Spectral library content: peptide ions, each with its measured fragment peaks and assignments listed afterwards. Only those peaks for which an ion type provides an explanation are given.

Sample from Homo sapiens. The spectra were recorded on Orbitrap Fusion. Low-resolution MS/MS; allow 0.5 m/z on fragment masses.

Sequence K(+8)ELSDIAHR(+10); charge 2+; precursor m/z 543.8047
110.03 | 129 [Imm-H] / 185.08 | 365 [y1] / 248.12 | 383 [b2-H2O] / 266.09 | 120 [b2] / 304.14 | 74 [y2-H2O] / 322.22 | 112 [y2] /
361.18 | 109 [b3-H2O] / 379.21 | 72 [b3] / 393.23 | 176 [y3] / 411.17 | 55 [y7++] / 506.29 | 453 [y4] / 507.29 | 120 [y4 isotope] /
534.85 | 247 [p-H2O++] / 621.36 | 149 [y5] / 708.35 | 583 [y6] / 709.34 | 189 [y6 isotope] / 803.38 | 76 [y7-H2O] / 821.44 | 1000 [y7] /
822.47 | 448 [y7 isotope] / 932.42 | 119 [y8-H2O] / 950.45 | 667 [y8] / 951.44 | 398 [y8 isotope]
P(correct): 99%

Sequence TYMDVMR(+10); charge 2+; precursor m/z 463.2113
104.08 | 87 [Imm-M] / 136.05 | 312 [Imm-Y] / 167.04 | 82 [y1-H2O] / 185.08 | 255 [y1] / 237.10 | 1000 [a2] / 247.06 | 93 [b2-H2O] /
265.05 | 89 [b2] / 298.14 | 136 [y2-H2O] / 316.14 | 64 [y2] / 415.23 | 390 [y3] / 416.29 | 57 [y3 isotope] / 530.24 | 221 [y4] /
661.27 | 561 [y5] / 662.25 | 180 [y5 isotope] / 824.27 | 87 [y6]
P(correct): 99%